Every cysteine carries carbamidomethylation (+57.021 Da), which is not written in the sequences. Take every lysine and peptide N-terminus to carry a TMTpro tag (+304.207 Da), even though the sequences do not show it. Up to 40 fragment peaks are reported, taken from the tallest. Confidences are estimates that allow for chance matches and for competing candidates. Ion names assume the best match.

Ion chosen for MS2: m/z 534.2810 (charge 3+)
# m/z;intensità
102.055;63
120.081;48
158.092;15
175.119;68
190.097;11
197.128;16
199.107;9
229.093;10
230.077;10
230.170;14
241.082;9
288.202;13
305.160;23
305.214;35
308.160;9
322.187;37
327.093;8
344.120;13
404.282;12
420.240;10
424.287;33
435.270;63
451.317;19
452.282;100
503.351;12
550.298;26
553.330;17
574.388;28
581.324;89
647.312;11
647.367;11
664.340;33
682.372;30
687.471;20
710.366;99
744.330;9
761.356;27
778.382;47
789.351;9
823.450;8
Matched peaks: 102.055 imm E; 120.081 imm F; 158.092 y1-NH3; 175.119 y1; 229.093 int NN; 230.077 int ND; 305.160 y2-NH3; 305.214 tag ion; 322.187 y2; 344.120 int NND; 424.287 a1; 435.270 y3; 452.282 b1; 550.298 y4; 553.330 a2; 581.324 b2; 647.312 y5-NH3; 664.340 y5; 682.372 a3; 710.366 b3; 761.356 y6-NH3; 778.382 y6; 823.450 b4
ID: FEELNNDLFR
Confidence: 0.99
Chemical formula: C66[13C]7H110N16[15N]2O22
Calculated mass: 1599.8218 Da
Error: -0.4 ppm
Bond coverage: 9 of 9
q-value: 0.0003
Precursor neutral mass: 1599.821 Da

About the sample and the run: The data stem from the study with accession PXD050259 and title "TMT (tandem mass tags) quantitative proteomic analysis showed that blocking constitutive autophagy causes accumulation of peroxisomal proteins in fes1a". Origin (species): Arabidopsis thaliana. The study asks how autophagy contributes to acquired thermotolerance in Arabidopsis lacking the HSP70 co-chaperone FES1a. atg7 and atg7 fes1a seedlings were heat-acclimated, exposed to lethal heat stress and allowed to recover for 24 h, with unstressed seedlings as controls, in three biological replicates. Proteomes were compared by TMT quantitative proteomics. Conditions of this sample: material: seedlings; medium: MS solid medium. Proteins were cut into peptides with trypsin. Data were collected with HCD fragmentation on Q Exactive HF.